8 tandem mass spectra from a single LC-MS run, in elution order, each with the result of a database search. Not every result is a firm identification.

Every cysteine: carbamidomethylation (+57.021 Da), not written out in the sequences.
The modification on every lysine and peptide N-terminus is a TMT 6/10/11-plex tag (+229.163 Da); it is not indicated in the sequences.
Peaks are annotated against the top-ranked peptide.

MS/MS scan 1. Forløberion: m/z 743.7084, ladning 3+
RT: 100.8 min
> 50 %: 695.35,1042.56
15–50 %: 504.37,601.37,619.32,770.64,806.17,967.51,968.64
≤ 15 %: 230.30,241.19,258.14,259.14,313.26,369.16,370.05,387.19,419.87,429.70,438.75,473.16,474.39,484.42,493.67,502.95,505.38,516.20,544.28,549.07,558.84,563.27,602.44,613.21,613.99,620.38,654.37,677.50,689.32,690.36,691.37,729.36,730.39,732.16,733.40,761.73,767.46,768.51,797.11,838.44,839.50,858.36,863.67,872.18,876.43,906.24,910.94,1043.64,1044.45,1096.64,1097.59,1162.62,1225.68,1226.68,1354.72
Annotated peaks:
* 438.75 = y6^2+
* 502.95 = y7^2+
* 504.37 = y2
* 505.38 = y2 isotope
* 549.07 = b7^2+
* 601.37 = y3-H2O
* 619.32 = y3
* 620.38 = y3 isotope
* 654.37 = b3
* 677.50 = b9^2+
* 729.36 = y5-H2O
* 730.39 = y5-NH3
* 732.16 = y11^2+
* 767.46 = b4
* 768.51 = b4 isotope
* 770.64 = b11^2+
* 806.17 = b12^2+
* 838.44 = b5
* 839.50 = b5 isotope
* 863.67 = b13^2+
* 876.43 = y6
* 967.51 = b6
* 1096.64 = b7
* 1097.59 = b7 isotope
* 1225.68 = b8
* 1226.68 = b8 isotope
Peptide call: YFNIAEQ(+0.98)EQEGADKQ (near certain, 98%)
Intensity explained: 47% | Organism: Paratrimastix pyriformis

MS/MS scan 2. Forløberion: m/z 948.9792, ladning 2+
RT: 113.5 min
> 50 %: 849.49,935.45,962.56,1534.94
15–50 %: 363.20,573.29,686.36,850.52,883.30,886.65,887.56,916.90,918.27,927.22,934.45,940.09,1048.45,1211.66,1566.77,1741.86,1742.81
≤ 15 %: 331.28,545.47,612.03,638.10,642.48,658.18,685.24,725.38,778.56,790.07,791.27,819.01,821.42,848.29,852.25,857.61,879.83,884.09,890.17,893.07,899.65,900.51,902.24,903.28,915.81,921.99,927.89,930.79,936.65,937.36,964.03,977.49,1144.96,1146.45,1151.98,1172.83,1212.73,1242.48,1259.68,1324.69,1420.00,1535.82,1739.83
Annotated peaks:
* 331.28 = b1
* 363.20 = y3
* 545.47 = a4
* 573.29 = b4
* 686.36 = b5
* 725.38 = y6
* 821.42 = a6 or y7-NH3
* 849.49 = b6
* 850.52 = b6 isotope
* 935.45 = y8
* 940.09 = p-H2O^2+
* 962.56 = b7
* 1048.45 = y9
* 1172.83 = b9
* 1211.66 = y10
* 1212.73 = y10 isotope
* 1259.68 = b10
* 1324.69 = y11
* 1534.94 = b12
* 1535.82 = b12 isotope
* 1566.77 = y14
Peptide call: TGGQLYLPLSCN(+0.98)GMR (near certain, 99%)
Intensity explained: 60% | Organism: Paratrimastix pyriformis

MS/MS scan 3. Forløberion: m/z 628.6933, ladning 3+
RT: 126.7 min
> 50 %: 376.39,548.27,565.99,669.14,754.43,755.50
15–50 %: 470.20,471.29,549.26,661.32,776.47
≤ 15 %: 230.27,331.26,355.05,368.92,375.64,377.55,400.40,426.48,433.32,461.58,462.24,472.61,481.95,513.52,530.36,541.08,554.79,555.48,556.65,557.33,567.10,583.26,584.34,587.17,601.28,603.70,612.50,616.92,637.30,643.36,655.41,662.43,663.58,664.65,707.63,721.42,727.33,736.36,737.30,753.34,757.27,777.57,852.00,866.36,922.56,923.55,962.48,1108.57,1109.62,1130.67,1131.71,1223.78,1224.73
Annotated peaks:
* 331.26 = y4^2+
* 376.39 = y1
* 377.55 = y1 isotope
* 400.40 = b2
* 426.48 = b7^2+
* 433.32 = y2
* 481.95 = y6^2+
* 530.36 = y3-H2O
* 548.27 = y3
* 549.26 = y3 isotope
* 554.79 = b9^2+
* 565.99 = y8^2+
* 612.50 = b10^2+
* 637.30 = b5-H2O
* 643.36 = y4-H2O
* 655.41 = b5
* 661.32 = y4
* 669.14 = b11^2+
* 707.63 = y11^2+
* 736.36 = b6-H2O
* 754.43 = b6
* 776.47 = y5
* 777.57 = y5 isotope
* 922.56 = b8
* 962.48 = y6
* 1108.57 = b9
* 1109.62 = b9 isotope
* 1130.67 = y8
* 1223.78 = b10
* 1224.73 = b10 isotope
Peptide call: GLAPSVPAWDLN(+0.98)GK (near certain, 98%)
Intensity explained: 66%

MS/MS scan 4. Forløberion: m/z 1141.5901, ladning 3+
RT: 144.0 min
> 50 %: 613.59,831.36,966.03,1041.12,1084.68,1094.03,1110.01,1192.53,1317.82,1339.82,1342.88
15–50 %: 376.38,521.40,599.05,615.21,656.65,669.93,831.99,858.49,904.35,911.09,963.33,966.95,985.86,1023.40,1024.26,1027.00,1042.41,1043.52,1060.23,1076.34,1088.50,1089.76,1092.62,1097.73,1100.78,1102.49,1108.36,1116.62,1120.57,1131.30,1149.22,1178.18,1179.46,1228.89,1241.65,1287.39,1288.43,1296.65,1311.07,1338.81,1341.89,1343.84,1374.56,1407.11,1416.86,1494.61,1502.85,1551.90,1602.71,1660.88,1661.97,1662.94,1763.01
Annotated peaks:
* 376.38 = y1
* 613.59 = b10^2+
* 669.93 = b11^2+
* 831.36 = b6 or b14^2+
* 1041.12 = b18^2+
* 1042.41 = y16^2+
* 1088.50 = b9
* 1089.76 = b19^2+
* 1296.65 = y21^2+
* 1338.81 = b11
* 1341.89 = y9
* 1602.71 = y11
* 1763.01 = b15
Peptide call: LNGTTDAADHLPLITGTCPGFVCYLEK via the M+1 peak (likely, 75%)

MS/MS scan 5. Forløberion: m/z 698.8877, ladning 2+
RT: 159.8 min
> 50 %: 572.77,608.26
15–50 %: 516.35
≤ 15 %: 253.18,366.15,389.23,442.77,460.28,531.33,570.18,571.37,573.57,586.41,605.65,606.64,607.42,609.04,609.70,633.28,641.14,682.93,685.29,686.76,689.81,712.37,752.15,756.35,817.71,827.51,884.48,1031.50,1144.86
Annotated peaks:
* 366.15 = y3
* 516.35 = b9^2+
* 570.18 = y5
* 571.37 = y5 isotope
* 641.14 = y6
* 685.29 = b5
* 689.81 = p-H2O^2+
* 712.37 = y7
* 756.35 = b6
* 827.51 = b7
* 884.48 = b8
* 1031.50 = b9
Peptide call: GDALVAAGFLAY (very likely, 90%)
Intensity explained: 24% | Organism: Paratrimastix pyriformis

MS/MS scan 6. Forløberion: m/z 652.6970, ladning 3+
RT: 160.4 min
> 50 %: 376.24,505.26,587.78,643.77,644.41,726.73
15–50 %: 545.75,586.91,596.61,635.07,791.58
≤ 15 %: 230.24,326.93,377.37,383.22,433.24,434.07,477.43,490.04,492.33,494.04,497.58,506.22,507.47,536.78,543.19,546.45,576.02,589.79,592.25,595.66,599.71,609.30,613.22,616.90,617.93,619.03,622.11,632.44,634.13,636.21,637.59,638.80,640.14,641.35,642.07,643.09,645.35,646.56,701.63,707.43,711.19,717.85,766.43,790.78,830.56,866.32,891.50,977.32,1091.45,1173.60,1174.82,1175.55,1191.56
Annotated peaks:
* 376.24 = y1
* 377.37 = y1 isotope
* 505.26 = y2
* 506.22 = y2 isotope
* 545.75 = b8^2+
* 587.78 = b9-H2O^2+
* 596.61 = b9^2+
* 643.77 = b10-H2O^2+
* 701.63 = b5
* 726.73 = b11^2+
* 790.78 = b12^2+
* 830.56 = b6
* 1173.60 = b9-H2O
* 1191.56 = b9
Peptide call: GGLDEQ(+0.98)FLTLFEK (very likely, 95%)
Intensity explained: 53% | Organism: Paratrimastix pyriformis

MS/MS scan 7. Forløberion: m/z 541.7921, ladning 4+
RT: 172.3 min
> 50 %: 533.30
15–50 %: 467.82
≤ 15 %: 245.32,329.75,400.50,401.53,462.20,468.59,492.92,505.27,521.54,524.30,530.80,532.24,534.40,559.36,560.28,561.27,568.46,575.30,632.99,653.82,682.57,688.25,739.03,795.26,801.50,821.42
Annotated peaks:
* 532.24 = a3
* 632.99 = y11^2+
* 682.57 = y12^2+
Peptide call: GICQIVPGDVLGILTWR + a calcium ion in place of two protons (+37.947 Da) (site open) (toss-up, 40%)

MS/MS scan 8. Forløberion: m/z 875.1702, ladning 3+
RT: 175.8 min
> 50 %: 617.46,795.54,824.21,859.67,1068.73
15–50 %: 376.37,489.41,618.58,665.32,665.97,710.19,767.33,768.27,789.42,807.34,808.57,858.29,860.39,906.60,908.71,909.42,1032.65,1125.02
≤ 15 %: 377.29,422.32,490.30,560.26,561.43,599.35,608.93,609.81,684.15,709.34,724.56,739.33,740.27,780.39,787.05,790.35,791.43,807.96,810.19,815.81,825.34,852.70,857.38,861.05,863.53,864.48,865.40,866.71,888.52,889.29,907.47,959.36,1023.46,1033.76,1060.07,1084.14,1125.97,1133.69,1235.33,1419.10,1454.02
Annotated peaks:
* 376.37 = y1
* 377.29 = y1 isotope
* 489.41 = y2
* 490.30 = y2 isotope
* 599.35 = y4-H2O
* 617.46 = y4
* 618.58 = y4 isotope
* 710.19 = b11^2+
* 724.56 = b4
* 789.42 = y5-H2O
* 790.35 = y5-H2O isotope
* 795.54 = b5
* 807.34 = y5
* 824.21 = b13^2+
* 859.67 = b14^2+
* 864.48 = a6
* 866.71 = y14^2+
* 888.52 = y6-H2O
* 906.60 = y6
* 907.47 = y6 isotope
* 909.42 = b15^2+
* 1032.65 = b17^2+
* 1133.69 = b8
Peptide call: TFM(+15.99)VAPQLTLADLAVW(+3.99)GALK (very likely, 90%)
Intensity explained: 55% | Organism: Paratrimastix pyriformis

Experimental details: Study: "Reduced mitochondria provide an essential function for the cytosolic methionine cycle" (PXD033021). The sample was sourced from Paratrimastix pyriformis. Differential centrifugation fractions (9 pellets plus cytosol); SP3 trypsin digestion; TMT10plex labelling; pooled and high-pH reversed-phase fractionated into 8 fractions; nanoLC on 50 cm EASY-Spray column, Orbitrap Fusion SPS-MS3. Experimental condition: material: cells; tmt channels: differential centrifugation subcellular fractions (LOPIT). Proteolysis was carried out with trypsin. Fragmentation by CID; spectra measured on Orbitrap Fusion. The fragment scans are low resolution (about ±0.5 m/z).